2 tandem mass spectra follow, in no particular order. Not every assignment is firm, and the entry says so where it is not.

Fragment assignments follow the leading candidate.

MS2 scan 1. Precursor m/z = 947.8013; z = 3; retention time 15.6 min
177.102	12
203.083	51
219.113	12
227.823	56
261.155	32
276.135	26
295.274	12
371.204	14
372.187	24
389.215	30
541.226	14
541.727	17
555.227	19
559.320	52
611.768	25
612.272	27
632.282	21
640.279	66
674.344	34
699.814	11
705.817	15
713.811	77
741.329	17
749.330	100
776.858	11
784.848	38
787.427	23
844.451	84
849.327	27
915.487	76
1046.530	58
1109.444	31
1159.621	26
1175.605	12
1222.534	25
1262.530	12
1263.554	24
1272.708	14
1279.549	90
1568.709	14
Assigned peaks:
261.155,y2
389.215,y3
559.320,y5
674.344,y6
787.427,y7
844.451,y8
915.487,y9
1046.530,y10
1159.621,y11
1272.708,y12
849.327,b7
1109.444,b9
1222.534,b10
1279.549,b11
1568.709,b14
371.204,y3-H2O
372.187,y3-NH3
1262.530,b11-NH3
203.083,internal-MA
219.113,internal-FA
276.135,internal-GFA
Top hit: FPDPM[Oxidation]MNPYLGFAALLMAGIDGIQNK at M+1
Estimated confidence: less likely
Competing matches: FPDPM[Oxidation]MNPYLGFAALLMAGLDGIQNK at M+1 (less likely); FPDPMM[Oxidation]NPYLGFAALLMAGIDGIQNK at M+1 (less likely); PFDPM[Oxidation]MNPYLGFAALLMAGIDGIQNK at M+1 (less likely)
Measured neutral mass: 2840.382 Da (M+1 peak)

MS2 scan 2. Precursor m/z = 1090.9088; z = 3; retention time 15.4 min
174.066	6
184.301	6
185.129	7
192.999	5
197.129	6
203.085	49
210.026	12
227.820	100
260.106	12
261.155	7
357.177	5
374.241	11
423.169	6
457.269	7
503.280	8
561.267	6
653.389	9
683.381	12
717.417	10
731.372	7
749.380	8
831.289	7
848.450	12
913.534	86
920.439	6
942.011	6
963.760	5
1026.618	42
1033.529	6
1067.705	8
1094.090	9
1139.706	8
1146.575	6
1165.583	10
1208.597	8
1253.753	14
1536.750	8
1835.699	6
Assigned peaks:
261.155,y3
374.241,y4
503.280,y5
717.417,y7
913.534,y9
457.269,y9^2
1026.618,y10
1139.706,y11
1253.753,y12
185.129,b2
749.380,b8
848.450,b9
1033.529,b11
683.381,y13-NH3^2
731.372,b8-H2O
1146.575,b12-H2O
197.129,internal-PV
260.106,internal-QM
357.177,internal-ENI
653.389,internal-PVTLEL
Top hit: IAFTGSTAVGQMIM[Oxidation]QYATENIIPVTLELGGK at M+1
Estimated confidence: about even
Competing matches: IAFTGSTAVGQM[Oxidation]IMQYATENIIPVTLELGGK at M+1 (less likely)
The peaks do not settle the modification site.
Measured neutral mass: 3269.705 Da (M+1 peak)

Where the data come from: Digest: trypsin. Mass spectrometer used: Orbitrap Exploris 240.